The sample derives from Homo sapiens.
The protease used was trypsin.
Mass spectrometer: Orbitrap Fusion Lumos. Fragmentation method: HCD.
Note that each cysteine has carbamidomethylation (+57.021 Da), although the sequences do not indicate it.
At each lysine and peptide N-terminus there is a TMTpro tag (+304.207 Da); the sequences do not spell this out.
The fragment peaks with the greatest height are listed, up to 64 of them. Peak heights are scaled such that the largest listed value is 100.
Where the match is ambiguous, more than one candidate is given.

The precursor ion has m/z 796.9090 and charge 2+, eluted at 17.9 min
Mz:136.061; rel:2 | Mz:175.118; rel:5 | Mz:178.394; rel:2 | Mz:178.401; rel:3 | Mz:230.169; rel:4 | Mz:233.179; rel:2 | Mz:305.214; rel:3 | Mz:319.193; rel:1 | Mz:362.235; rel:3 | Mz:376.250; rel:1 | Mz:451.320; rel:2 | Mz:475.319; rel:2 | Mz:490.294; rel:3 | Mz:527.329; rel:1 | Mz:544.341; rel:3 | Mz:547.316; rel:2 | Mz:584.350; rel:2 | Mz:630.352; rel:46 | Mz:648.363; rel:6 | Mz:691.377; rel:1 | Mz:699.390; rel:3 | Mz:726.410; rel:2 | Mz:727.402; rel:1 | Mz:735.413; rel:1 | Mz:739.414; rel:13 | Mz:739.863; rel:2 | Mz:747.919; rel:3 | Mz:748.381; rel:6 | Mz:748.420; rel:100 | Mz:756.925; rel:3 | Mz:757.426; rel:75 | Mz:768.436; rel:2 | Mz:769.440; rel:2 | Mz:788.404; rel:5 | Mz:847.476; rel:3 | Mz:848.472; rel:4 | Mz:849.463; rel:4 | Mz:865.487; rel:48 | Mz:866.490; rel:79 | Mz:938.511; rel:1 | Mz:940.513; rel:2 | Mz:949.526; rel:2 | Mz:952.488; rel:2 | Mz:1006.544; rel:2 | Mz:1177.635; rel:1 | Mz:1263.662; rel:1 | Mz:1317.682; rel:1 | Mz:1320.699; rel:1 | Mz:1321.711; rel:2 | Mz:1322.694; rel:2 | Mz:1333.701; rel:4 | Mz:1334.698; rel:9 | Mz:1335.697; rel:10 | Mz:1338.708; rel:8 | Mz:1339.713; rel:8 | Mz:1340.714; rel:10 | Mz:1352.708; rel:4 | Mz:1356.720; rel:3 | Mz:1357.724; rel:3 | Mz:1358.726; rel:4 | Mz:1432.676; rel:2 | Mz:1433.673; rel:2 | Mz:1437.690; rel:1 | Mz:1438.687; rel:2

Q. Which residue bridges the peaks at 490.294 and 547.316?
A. Taking the difference yields 57.022, in agreement with glycine (G), residue mass 57.021.

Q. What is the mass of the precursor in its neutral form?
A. Result 1591.803 Da; calc: (m/z − 1.00728) × 2.

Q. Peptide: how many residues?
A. The peptide is 13 residues long.

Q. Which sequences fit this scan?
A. GQGT[+79.9663]PPSGPGVVR
Probability correct: 0.99

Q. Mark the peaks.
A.
175.118	y(1)
305.214	intact tag
362.235	b(1)
490.294	b(2)
527.329	y(5)
547.316	b(3)
584.350	y(6)
630.352	b(4)-H3PO4
727.402	b(5)-H3PO4
747.919	p-H3PO4++
768.436	y(8)
847.476	y(9)-H2O
865.487	y(9)